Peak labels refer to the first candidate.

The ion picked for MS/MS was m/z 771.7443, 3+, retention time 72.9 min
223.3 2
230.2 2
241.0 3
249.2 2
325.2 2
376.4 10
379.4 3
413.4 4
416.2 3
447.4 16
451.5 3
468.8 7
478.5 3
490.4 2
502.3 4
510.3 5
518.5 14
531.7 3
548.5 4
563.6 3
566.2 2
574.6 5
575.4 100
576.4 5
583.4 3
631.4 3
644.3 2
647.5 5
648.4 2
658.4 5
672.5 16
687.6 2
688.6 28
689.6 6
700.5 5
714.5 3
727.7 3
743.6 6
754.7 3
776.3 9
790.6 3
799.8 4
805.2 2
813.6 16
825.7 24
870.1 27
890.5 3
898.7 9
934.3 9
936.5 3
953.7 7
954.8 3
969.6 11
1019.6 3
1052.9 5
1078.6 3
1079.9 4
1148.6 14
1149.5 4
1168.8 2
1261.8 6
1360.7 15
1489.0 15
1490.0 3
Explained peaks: 376.4 y1 +K[TMT6plex] | 447.4 y2 +A | 518.5 y3 +A | 575.4 y4 +G | 688.6 y5 +L | 825.7 y6 +H | 413.4 y6^2 | 953.7 y7 +Q | 1052.9 y8 +V | 583.4 y9^2 +L | 548.5 b3 +[TMT6plex]-SC[Carbamidomethyl]A | 647.5 b4 +V | 776.3 b5 +E | 890.5 b6 +N | 1019.6 b7 +E | 1148.6 b8 +E | 1261.8 b9 +L | 631.4 b9^2 | 1360.7 b10 +V | 1489.0 b11 +Q | 813.6 b12^2 +H | 870.1 b13^2 +L | 898.7 b14^2 +G | 934.3 b15^2 +A | 969.6 b16^2 +A | 576.4 y4 13C | 648.4 b4 13C | 689.6 y5 13C | 954.8 y7 13C | 1149.5 b8 13C | 1490.0 b11 13C
Shortlist:
1) [TMT6plex]-SC[Carbamidomethyl]AVENEELVQHLGAAK[TMT6plex] (prob. 0.99)
Molecular formula: C93[13C]8H167N25[15N]2O32S
Explained intensity: 76%
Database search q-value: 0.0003
Precursor neutral mass: 2312.211 Da
Stretches of unproven order: S1-A3

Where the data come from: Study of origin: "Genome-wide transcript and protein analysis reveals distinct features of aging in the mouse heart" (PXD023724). Sample source (organism): Mus musculus. Digestion of the proteins employed trypsin. Note that the data were acquired on Orbitrap Fusion with CID fragmentation. Fragment tolerance: 0.5 m/z.